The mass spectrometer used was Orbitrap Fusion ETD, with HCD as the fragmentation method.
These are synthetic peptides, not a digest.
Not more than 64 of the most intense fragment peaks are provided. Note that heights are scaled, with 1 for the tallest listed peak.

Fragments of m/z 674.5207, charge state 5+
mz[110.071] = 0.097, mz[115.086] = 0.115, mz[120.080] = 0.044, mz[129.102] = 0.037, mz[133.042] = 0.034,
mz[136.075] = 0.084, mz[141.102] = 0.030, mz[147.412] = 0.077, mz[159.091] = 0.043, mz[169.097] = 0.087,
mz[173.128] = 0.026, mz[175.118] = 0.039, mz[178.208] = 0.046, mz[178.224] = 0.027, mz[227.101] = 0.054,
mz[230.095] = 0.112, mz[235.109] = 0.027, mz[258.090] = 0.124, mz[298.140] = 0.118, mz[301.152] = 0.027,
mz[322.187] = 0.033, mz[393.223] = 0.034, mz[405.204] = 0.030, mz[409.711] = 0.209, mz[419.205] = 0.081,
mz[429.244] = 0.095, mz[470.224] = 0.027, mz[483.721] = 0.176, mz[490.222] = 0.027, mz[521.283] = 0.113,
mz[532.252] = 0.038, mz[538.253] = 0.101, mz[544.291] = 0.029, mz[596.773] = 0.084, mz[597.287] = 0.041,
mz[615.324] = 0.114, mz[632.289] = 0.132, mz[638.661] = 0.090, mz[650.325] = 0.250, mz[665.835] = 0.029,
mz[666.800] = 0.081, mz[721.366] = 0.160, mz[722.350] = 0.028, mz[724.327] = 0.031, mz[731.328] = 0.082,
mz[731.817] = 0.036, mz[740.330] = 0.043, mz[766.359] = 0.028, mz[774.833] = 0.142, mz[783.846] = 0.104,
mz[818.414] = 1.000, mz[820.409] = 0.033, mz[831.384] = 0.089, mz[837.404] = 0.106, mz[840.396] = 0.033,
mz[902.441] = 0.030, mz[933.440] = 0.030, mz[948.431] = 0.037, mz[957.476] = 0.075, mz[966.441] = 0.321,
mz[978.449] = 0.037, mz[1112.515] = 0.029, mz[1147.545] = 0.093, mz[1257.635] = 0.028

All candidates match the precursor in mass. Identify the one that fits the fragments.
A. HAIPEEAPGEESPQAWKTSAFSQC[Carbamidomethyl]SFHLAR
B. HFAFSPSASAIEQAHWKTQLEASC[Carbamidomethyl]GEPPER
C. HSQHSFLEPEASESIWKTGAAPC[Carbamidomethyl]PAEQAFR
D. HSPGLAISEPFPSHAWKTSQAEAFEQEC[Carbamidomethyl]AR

(C)
In terms of matched b and y ions, the counts are 4 for A, 2 for B, 24 for C and 1 for D.

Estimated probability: 0.99
Annotated peaks:
| m/z | ion |
|---|---|
| 110.071 | imm. H |
| 120.080 | imm. F |
| 133.042 | imm. C(cam) |
| 141.102 | internal AP-CO |
| 159.091 | imm. W |
| 169.097 | internal AP |
| 175.118 | y1 |
| 227.101 | internal EP |
| 230.095 | internal PC[Carbamidomethyl]-CO |
| 235.109 | internal SF |
| 258.090 | internal PC[Carbamidomethyl] |
| 298.140 | internal PEA |
| 301.152 | internal TGAA |
| 322.187 | y2 |
| 393.223 | y3 |
| 409.711 | y7^2+ |
| 419.205 | b7^2+ |
| 483.721 | b8^2+ |
| 490.222 | b4 |
| 521.283 | y4 |
| 532.252 | b9^2+ |
| 538.253 | y9^2+ |
| 596.773 | b10^2+ |
| 632.289 | b11^2+ |
| 650.325 | y5 |
| 666.800 | b12-H2O^2+ |
| 721.366 | y6 |
| 724.327 | b6 |
| 731.328 | b13-H2O^2+ |
| 731.817 | b13-NH3^2+ |
| 740.330 | b13^2+ |
| 774.833 | b14-H2O^2+ |
| 783.846 | b14^2+ |
| 818.414 | y7 |
| 831.384 | b15-H2O^2+ |
| 837.404 | b7 |
| 840.396 | b15^2+ |
| 933.440 | b16^2+ |
| 948.431 | b8-H2O |
| 966.441 | b8 |
| 978.449 | y8 |
| 1147.545 | b21^2+ |